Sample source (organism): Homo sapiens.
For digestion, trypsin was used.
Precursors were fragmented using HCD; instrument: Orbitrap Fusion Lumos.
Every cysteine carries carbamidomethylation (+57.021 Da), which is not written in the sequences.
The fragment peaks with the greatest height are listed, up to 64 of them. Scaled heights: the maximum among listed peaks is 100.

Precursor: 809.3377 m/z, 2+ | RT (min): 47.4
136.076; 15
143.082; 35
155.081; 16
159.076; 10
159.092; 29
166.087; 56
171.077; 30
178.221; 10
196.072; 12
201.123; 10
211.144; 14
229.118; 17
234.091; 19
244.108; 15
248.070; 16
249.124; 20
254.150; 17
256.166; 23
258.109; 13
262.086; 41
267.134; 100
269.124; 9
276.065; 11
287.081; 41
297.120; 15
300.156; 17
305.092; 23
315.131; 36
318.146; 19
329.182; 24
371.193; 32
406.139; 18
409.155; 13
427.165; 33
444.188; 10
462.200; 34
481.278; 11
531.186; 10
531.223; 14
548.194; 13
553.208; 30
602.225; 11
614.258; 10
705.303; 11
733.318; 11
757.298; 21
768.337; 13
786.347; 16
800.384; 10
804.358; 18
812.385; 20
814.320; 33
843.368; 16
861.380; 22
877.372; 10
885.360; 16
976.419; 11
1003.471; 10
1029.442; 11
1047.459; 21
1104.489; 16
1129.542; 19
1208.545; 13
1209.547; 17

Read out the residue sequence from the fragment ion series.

A neutral mass of 1616.661 Da follows from the precursor at m/z 809.3377 with charge 2+.

y series, read from the C-terminus, starting from water plus a proton (19.018):
y1 166.087: +147.069 = F
y2 267.134: +101.047 = T
y3 427.165: +160.031 = C(+57.02)
y 757.298: +330.133 = residues left unassigned
y 814.320: +57.022 = G
y 885.360: +71.040 = A
Step from the last y ion to MH+: 732.31 = residues left unassigned

Reading from the N-terminal end, the b series starts at a proton (1.007):
b2 143.082: +142.075 = perhaps A + A
b3 256.166: +113.084 = L/I
b4 371.193: +115.027 = D
b5 531.223: +160.030 = C(+57.02)
b7 733.318: +202.095 = a mass that would fit A + M, or T + T
b8 804.358: +71.040 = A
b9 861.380: +57.022 = G
b10 1047.459: +186.079 = W
b11 1104.489: +57.030 = G

Between the cleavages of b 1104.489 and y 427.165, by the precursor mass: 87.02 = S

What the steps support is [142.075]LDC[202.095]AGWGSCTF; they leave the rest open. I and L are not distinguished.

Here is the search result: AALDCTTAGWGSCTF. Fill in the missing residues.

Gap 142.075 -> AA (142.074)
Gap 202.095 -> TT (202.095)
Calculated mass 1616.660 Da; observed 1616.661 Da.

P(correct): 99%
Fragment ions: b2 = 143.082 | immonium W = 159.092 | y1 = 166.087 | internal-LD-CO = 201.123 | internal-LD = 229.118 | internal-CT-CO = 234.091 | internal-GW = 244.108 | internal-SC = 248.070 | y2-H2O = 249.124 | b3 = 256.166 | internal-CT = 262.086 | y2 = 267.134 | internal-DC = 276.065 | internal-GSC-H2O = 287.081 | internal-ALD = 300.156 | internal-GSC = 305.092 | b4 = 371.193 | internal-GSCT = 406.139 | y3-H2O = 409.155 | y3 = 427.165 | b5 = 531.223 | y5-H2O = 553.208 | b6-H2O = 614.258 | b7 = 733.318 | y6 = 757.298 | b8-H2O = 786.347 | b8 = 804.358 | y7 = 814.320 | b9-H2O = 843.368 | b9 = 861.380 | y8 = 885.360 | b10-H2O = 1029.442 | b10 = 1047.459 | b11 = 1104.489